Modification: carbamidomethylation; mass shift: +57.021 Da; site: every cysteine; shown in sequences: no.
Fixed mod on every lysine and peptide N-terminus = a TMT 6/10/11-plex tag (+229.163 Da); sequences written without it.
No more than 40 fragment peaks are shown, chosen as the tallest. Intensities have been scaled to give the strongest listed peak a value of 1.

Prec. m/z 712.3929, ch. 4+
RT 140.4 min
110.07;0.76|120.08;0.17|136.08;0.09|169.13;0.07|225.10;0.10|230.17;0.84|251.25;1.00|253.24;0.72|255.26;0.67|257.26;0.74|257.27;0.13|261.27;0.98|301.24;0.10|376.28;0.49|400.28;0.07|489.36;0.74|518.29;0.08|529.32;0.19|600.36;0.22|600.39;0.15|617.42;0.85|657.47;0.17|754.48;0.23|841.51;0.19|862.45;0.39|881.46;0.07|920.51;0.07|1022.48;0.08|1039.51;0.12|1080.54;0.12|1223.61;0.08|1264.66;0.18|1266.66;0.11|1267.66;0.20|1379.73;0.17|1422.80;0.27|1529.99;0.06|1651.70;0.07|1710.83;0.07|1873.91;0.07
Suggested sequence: VAEAFDCKPVEGMLSHQLK
Est. probability: 0.99
Modifications: only the fixed ones | Formula: C118[13C]12H211N28[15N]3O35S2 | Monoisotopic mass: 2845.5439 Da | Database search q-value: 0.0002 | From protein: Peptidase M24 domain-containing protein (MGAL_10B088931, A0A8B6DFV3) | Position in protein: 172-190 | Measured neutral mass: 2845.542 Da
Peaks accounted for: {"imm. H": 110.07, "imm. F": 120.08, "int SH": 225.10, "whole tag": 230.17, "a1": 301.24, "y1": 376.28, "b2": 400.28, "y2": 489.36, "int CK": 518.29, "b3": 529.32, "b4": 600.36, "y3-NH3": 600.39, "y3": 617.42, "y4": 754.48, "y5": 841.51, "b6": 862.45, "b12(2+)": 881.46, "b7": 1022.48, "b8": 1379.73}

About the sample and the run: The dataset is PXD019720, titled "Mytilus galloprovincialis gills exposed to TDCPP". The sample was sourced from Mytilus galloprovincialis. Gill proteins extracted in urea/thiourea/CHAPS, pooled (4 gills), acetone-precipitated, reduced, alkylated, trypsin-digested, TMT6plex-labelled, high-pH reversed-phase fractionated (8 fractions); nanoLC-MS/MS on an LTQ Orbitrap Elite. The sample: run type: fraction series; material: gills; mixed conditions: control, solvent control (acetone) and TDCPP 10 µg/L at 7 and 28 days; extract: high pH reversed-phase peptide fraction; fraction: fraction 6. Digestion enzyme: trypsin. The mass spectrometer was LTQ Orbitrap Elite.